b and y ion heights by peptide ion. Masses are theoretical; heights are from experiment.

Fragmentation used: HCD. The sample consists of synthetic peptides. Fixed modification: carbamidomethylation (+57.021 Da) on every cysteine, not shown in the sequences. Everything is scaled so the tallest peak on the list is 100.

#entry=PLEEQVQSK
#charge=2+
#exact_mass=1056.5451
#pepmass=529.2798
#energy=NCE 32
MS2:
(147.113,6.0%) y_1,
(211.144,38.0%) b_2,
(234.145,17.0%) y_2,
(340.187,16.0%) b_3,
(362.203,17.0%) y_3,
(461.272,14.0%) y_4,
(469.229,7.0%) b_4,
(480.753,2.0%) y_8²⁺,
(589.330,13.0%) y_5,
(597.288,12.0%) b_5,
(696.356,8.0%) b_6,
(718.373,28.0%) y_6,
(824.415,3.0%) b_7,
(847.416,100.0%) y_7,
(911.447,1.0%) b_8,
(960.500,56.0%) y_8

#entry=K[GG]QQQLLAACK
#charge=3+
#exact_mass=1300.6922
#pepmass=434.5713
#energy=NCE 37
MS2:
(147.113,26.0%) y_1,
(186.106,2.0%) b_2²⁺,
(250.135,13.0%) b_3²⁺,
(307.143,98.0%) y_2,
(371.204,30.0%) b_2,
(378.181,56.0%) y_3,
(449.218,100.0%) y_4,
(498.285,2.0%) b_8²⁺,
(499.262,40.0%) b_3,
(562.302,57.0%) y_5,
(627.321,32.0%) b_4,
(675.386,11.0%) y_6,
(740.405,12.0%) b_5

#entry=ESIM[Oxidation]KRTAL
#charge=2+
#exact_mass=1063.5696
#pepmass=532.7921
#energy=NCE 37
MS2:
(132.102,17.7%) y_1,
(203.139,7.8%) y_2,
(217.082,35.3%) b_2,
(294.695,3.9%) y_5²⁺,
(304.187,2.0%) y_3,
(330.166,5.9%) b_3,
(368.213,25.5%) y_6²⁺,
(381.202,2.0%) b_6²⁺,
(424.755,17.7%) y_7²⁺,
(431.726,2.0%) b_7²⁺,
(460.288,60.8%) y_4,
(467.245,17.7%) b_8²⁺,
(468.271,23.5%) y_8²⁺,
(588.383,100.0%) y_5,
(735.418,64.7%) y_6,
(848.502,15.7%) y_7,
(933.482,3.9%) b_8,
(935.534,3.9%) y_8

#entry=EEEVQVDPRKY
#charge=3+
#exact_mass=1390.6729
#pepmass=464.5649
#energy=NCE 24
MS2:
(182.081,4.0%) y_1,
(259.092,3.0%) b_2,
(282.169,49.0%) y_4²⁺,
(339.682,14.0%) y_5²⁺,
(389.216,31.0%) y_6²⁺,
(453.246,100.0%) y_7²⁺,
(502.780,57.0%) y_8²⁺,
(563.330,15.0%) y_4,
(567.301,73.0%) y_9²⁺,
(615.262,1.0%) b_5,
(631.822,6.0%) y_10²⁺,
(678.357,4.0%) y_5,
(777.425,3.0%) y_6

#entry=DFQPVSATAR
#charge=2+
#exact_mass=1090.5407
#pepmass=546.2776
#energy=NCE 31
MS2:
(175.119,3.0%) y_1,
(263.103,17.0%) b_2,
(347.204,3.0%) y_3,
(351.201,9.0%) y_7²⁺,
(391.161,8.0%) b_3,
(418.241,3.0%) y_4,
(505.273,14.0%) y_5,
(604.341,5.0%) y_6,
(701.394,100.0%) y_7,
(829.453,5.0%) y_8

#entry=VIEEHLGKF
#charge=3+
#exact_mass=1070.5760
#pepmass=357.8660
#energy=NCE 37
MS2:
(166.086,100.0%) y_1,
(213.160,5.0%) b_2,
(294.181,32.0%) y_2,
(301.176,13.0%) y_5²⁺,
(351.203,40.0%) y_3,
(464.287,22.0%) y_4,
(601.346,13.0%) y_5,
(730.388,3.0%) y_6,
(859.431,5.0%) y_7

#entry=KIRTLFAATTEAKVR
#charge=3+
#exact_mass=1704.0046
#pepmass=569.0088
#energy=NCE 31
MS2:
(175.119,35.0%) y_1,
(237.163,8.0%) y_4²⁺,
(274.187,14.0%) y_2,
(301.685,7.0%) y_5²⁺,
(306.713,3.0%) b_5²⁺,
(352.208,38.0%) y_6²⁺,
(380.247,20.0%) b_6²⁺,
(398.287,3.0%) b_3,
(402.282,31.0%) y_3,
(402.732,51.0%) y_7²⁺,
(415.766,50.0%) b_7²⁺,
(438.251,23.0%) y_8²⁺,
(451.285,69.0%) b_8²⁺,
(473.319,72.0%) y_4,
(473.769,12.0%) y_9²⁺,
(501.808,31.0%) b_9²⁺,
(547.304,11.0%) y_10²⁺,
(552.332,11.0%) b_10²⁺,
(602.362,82.0%) y_5,
(612.419,10.0%) b_5,
(616.854,7.0%) b_11²⁺,
(703.410,100.0%) y_6,
(716.420,2.0%) b_13²⁺,
(732.420,3.0%) y_13²⁺,
(759.488,19.0%) b_6,
(765.954,4.0%) b_14²⁺,
(788.962,8.0%) y_14²⁺,
(804.457,68.0%) y_7,
(830.525,36.0%) b_7,
(875.495,31.0%) y_8,
(901.562,38.0%) b_8,
(946.532,14.0%) y_9,
(1002.609,8.0%) b_9

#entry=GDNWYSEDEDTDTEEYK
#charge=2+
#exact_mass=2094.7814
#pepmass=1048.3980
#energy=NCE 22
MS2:
(147.113,10.0%) y_1,
(173.056,1.0%) b_2,
(287.099,21.0%) b_3,
(310.176,20.0%) y_2,
(439.219,14.0%) y_3,
(473.178,40.0%) b_4,
(568.261,10.0%) y_4,
(636.241,42.0%) b_5,
(669.309,12.0%) y_5,
(723.273,9.0%) b_6,
(784.336,14.0%) y_6,
(812.313,4.0%) y_13²⁺,
(852.316,11.0%) b_7,
(885.384,13.0%) y_7,
(905.352,18.0%) y_14²⁺,
(962.374,10.0%) y_15²⁺,
(967.343,7.0%) b_8,
(1000.411,21.0%) y_8,
(1096.385,5.0%) b_9,
(1129.453,17.0%) y_9,
(1211.412,4.0%) b_10,
(1244.480,40.0%) y_10,
(1312.460,3.0%) b_11,
(1373.523,24.0%) y_11,
(1427.487,3.0%) b_12,
(1460.555,100.0%) y_12,
(1528.535,3.0%) b_13,
(1623.618,58.0%) y_13,
(1657.577,2.0%) b_14,
(1786.620,3.0%) b_15

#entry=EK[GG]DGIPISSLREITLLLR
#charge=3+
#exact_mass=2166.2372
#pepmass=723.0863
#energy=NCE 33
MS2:
(175.119,3.0%) y_1,
(372.188,3.0%) b_2,
(487.215,1.0%) b_3,
(607.385,1.0%) y_10²⁺,
(650.901,4.0%) y_11²⁺,
(657.320,1.0%) b_5,
(707.443,2.0%) y_12²⁺,
(755.969,100.0%) y_13²⁺,
(812.511,3.0%) y_14²⁺,
(841.022,18.0%) y_15²⁺,
(898.536,32.0%) y_16²⁺

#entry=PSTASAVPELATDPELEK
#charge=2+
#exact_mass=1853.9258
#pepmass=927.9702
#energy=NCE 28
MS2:
(185.092,2.0%) b_2,
(276.155,1.0%) y_2,
(286.140,5.0%) b_3,
(357.177,9.0%) b_4,
(389.239,2.0%) y_3,
(444.209,6.0%) b_5,
(515.246,27.0%) b_6,
(614.314,37.0%) b_7,
(615.335,40.0%) y_5,
(621.317,1.0%) y_11²⁺,
(730.362,3.0%) y_6,
(831.409,5.0%) y_7,
(902.447,6.0%) y_8,
(953.494,1.0%) b_10,
(1015.531,3.0%) y_9,
(1144.573,2.0%) y_10,
(1240.606,3.0%) b_13,
(1241.626,100.0%) y_11,
(1340.694,10.0%) y_12,
(1411.731,4.0%) y_13,
(1498.764,4.0%) y_14

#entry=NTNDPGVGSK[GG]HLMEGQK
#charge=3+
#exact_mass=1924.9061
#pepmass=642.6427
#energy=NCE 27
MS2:
(147.113,4.0%) y_1,
(216.098,14.0%) b_2,
(332.193,2.0%) y_3,
(421.713,2.0%) y_7²⁺,
(445.168,7.0%) b_4,
(461.235,3.0%) y_4,
(592.276,4.0%) y_5,
(614.809,10.0%) y_10²⁺,
(664.343,4.0%) y_11²⁺,
(692.854,14.0%) y_12²⁺,
(705.360,4.0%) y_6,
(733.346,4.0%) b_13²⁺,
(741.380,100.0%) y_13²⁺,
(798.894,16.0%) y_14²⁺,
(842.419,5.0%) y_7,
(855.915,28.0%) y_15²⁺,
(906.439,3.0%) y_16²⁺,
(1171.589,2.0%) y_9,
(1228.610,4.0%) y_10

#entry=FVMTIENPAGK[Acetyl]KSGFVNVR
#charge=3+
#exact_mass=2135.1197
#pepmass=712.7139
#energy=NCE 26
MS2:
(175.119,2.0%) y_1,
(247.144,32.0%) b_2,
(378.185,3.0%) b_3,
(479.232,4.0%) b_4,
(602.844,2.0%) y_11²⁺,
(651.370,26.0%) y_12²⁺,
(691.389,4.0%) y_6,
(708.391,21.0%) y_13²⁺,
(772.913,40.0%) y_14²⁺,
(778.421,9.0%) y_7,
(829.455,31.0%) y_15²⁺,
(879.979,50.0%) y_16²⁺,
(906.516,5.0%) y_8,
(945.499,100.0%) y_17²⁺,
(995.033,4.0%) y_18²⁺,
(1076.621,2.0%) y_9,
(1133.643,5.0%) y_10,
(1301.732,6.0%) y_12,
(1415.775,1.0%) y_13

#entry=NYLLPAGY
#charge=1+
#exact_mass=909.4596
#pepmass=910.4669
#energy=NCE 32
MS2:
(182.081,4.0%) y_1,
(239.103,7.0%) y_2,
(278.114,50.0%) b_2,
(310.140,8.0%) y_3,
(391.198,100.0%) b_3,
(407.193,90.0%) y_4,
(504.282,3.0%) b_4,
(520.277,13.0%) y_5